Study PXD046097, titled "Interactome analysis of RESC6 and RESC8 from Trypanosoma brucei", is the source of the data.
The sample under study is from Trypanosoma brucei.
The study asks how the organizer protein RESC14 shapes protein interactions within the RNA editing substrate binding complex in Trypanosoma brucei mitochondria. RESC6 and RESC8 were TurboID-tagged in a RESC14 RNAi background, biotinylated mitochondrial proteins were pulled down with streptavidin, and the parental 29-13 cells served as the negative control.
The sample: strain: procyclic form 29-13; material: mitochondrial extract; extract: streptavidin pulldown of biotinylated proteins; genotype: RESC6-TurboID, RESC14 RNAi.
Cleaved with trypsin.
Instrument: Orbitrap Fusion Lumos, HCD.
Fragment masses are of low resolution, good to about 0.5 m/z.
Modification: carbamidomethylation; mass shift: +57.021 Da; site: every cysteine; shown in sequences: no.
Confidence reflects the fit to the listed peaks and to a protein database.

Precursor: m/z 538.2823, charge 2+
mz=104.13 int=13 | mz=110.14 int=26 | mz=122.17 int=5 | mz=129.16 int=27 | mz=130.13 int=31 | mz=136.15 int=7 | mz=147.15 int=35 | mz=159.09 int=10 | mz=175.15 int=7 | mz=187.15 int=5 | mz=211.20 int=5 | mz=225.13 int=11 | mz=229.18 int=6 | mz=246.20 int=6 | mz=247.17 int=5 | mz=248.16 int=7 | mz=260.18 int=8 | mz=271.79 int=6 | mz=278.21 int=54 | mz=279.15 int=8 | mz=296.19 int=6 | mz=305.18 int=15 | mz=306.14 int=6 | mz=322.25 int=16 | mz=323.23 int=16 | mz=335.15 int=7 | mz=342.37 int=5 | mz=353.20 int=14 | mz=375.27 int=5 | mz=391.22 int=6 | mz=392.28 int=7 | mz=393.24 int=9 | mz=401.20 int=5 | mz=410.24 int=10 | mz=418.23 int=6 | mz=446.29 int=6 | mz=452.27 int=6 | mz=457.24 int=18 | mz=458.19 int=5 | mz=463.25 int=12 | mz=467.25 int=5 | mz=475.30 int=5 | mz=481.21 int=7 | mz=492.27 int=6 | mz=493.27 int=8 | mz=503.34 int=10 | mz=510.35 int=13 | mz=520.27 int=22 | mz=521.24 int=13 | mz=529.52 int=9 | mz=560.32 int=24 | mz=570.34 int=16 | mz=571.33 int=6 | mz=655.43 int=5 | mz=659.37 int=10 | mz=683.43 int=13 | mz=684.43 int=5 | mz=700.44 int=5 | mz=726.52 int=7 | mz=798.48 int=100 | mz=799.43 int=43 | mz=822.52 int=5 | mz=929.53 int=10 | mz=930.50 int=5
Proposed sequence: ARNDLLDMK (confident)
Precursor error: +0.8 ppm | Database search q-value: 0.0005 | Protein: Uncharacterized protein (Tb03.25B21.124, Q57XJ6) | Organism: Trypanosoma brucei | Measured neutral mass: 1074.550 Da
Fragment annotation: 798.48 -> b7 | 278.21 -> y2 | 799.43 -> b7 iso1 | 147.15 -> y1 | 130.13 -> y1-NH3 | 129.16 -> y1-H2O | 457.24 -> b4 | 570.34 -> b5 | 683.43 -> b6 | 104.13 -> M immonium | 929.53 -> b8 | 529.52 -> parent-H2O^2 | 393.24 -> y3 | 260.18 -> y2-H2O | 571.33 -> b5 iso1 | 458.19 -> b4 iso1 | 655.43 -> a6 | 684.43 -> b6 iso1 | 930.50 -> b8 iso1 | 375.27 -> y3-H2O | 211.20 -> b2-NH3